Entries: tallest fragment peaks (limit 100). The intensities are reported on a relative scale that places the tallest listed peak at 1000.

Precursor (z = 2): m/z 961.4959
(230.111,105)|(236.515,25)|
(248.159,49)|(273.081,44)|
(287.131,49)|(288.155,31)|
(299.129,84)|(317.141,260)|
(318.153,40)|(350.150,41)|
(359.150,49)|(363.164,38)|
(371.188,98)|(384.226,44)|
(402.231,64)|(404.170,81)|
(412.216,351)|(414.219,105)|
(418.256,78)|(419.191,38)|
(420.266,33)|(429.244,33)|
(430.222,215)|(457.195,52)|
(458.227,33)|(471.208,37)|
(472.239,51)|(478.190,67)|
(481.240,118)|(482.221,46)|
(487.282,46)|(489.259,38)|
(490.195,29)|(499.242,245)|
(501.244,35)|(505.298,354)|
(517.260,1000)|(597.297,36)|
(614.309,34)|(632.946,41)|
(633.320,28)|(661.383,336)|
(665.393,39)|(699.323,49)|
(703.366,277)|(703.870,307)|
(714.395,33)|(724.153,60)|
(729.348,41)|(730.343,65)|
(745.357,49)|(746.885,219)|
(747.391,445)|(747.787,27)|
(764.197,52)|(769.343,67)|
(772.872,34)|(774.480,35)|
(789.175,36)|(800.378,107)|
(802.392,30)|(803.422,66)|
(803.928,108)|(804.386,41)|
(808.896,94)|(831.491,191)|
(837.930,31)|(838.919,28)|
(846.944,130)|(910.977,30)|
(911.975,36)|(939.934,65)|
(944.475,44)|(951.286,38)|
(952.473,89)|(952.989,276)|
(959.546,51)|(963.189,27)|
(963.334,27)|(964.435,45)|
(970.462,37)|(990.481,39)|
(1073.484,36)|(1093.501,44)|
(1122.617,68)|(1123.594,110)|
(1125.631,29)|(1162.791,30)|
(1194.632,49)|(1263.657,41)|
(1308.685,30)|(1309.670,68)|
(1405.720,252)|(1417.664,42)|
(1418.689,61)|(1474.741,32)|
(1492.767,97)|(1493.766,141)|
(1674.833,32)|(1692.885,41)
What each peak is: 230.111 = b2; 248.159 = y2; 288.155 = internal SIS; 299.129 = b3-H2O; 317.141 = b3; 363.164 = internal AYQ; 402.231 = a4; 412.216 = b4-H2O; 430.222 = b4; 478.190 = internal N(deam)AYQ; 487.282 = y5-H2O; 499.242 = b5-H2O; 505.298 = y5; 517.260 = b5; 597.297 = b6-NH3; 614.309 = b6; 661.383 = y7; 703.366 = y14++; 703.870 = y14++ 13C; 729.348 = b7; 746.885 = y15++; 774.480 = y8; 800.378 = b8; 803.422 = y16++; 803.928 = y16++ 13C; 831.491 = y9; 837.930 = y17-H2O++; 846.944 = y17++; 910.977 = y18++; 952.473 = prec-H2O++; 952.989 = prec-NH3++; 959.546 = y10; 1073.484 = b10-H2O; 1122.617 = y11; 1308.685 = y13; 1405.720 = y14; 1474.741 = y15-H2O; 1492.767 = y15; 1493.766 = y15 13C; 1674.833 = b17; 1692.885 = y17
Ranking:
#1 TQSISPN(deam)AYQGLGVSGLTK, good
Chemical formula: C83H136N22O30 | Calculated monoisotopic mass: 1920.9793 Da | Mass error: -1.1 ppm | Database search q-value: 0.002 | Protein match: Major capsid protein (14, Q9B0A7) | Location: 149-167 | Observed mass: 1920.977 Da | Order not shown by the fragments: G13-V14, S15-L17, T18-K19

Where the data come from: The sample was sourced from Mycobacterium phage Bxb1. Conditions of this sample: material: purified phage particles; extract: SDS lysate, S-trap tryptic digest. Digested with trypsin. MS used: timsTOF Pro 2.